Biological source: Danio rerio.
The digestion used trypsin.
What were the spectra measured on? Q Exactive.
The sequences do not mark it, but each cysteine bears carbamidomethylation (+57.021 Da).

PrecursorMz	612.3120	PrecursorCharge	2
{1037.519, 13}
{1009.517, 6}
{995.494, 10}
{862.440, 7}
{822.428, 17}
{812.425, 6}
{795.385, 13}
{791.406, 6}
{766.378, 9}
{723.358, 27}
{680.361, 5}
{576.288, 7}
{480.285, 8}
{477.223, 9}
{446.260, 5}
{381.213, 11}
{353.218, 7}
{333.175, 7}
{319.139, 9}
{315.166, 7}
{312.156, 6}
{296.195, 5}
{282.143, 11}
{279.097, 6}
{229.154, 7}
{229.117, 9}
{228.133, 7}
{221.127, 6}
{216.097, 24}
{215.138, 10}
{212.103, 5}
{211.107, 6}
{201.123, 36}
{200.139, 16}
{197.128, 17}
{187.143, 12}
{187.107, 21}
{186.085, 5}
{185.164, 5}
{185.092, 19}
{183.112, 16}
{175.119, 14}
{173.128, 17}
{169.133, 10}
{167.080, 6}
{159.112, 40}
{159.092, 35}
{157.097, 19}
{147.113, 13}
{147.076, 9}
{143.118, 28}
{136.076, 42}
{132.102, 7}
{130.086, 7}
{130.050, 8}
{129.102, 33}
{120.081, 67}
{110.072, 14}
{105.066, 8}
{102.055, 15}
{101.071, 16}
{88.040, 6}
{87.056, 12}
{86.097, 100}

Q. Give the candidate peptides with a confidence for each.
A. EVTVDYALGEK
Est. probability: 99%

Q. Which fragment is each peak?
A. 147.11 y1; 333.18 y3; 446.26 y4; 680.36 y6; 795.39 y7; 995.49 y9; 229.12 b2; 129.10 y1-H2O; 130.09 y1-NH3; 315.17 y3-H2O; 211.11 b2-H2O; 312.16 b3-H2O; 102.06 a1; 201.12 a2; 86.10 immonium L/I; 88.04 immonium D; 136.08 immonium Y

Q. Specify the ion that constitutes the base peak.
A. The annotation at m/z 86.097 is immonium L/I, which stands for the immonium ion of leucine or isoleucine.

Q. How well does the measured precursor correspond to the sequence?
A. The mass error is +1.1 ppm, as the calculated m/z is 612.3113.

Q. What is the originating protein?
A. CUB domain containing protein 1b (cdcp1b, A0A2R8PY98), residues 273 to 283.

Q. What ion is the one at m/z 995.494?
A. m/z 995.494 is labelled y9, which refers to the last 9 residues (TVDYALGEK), charge 1+.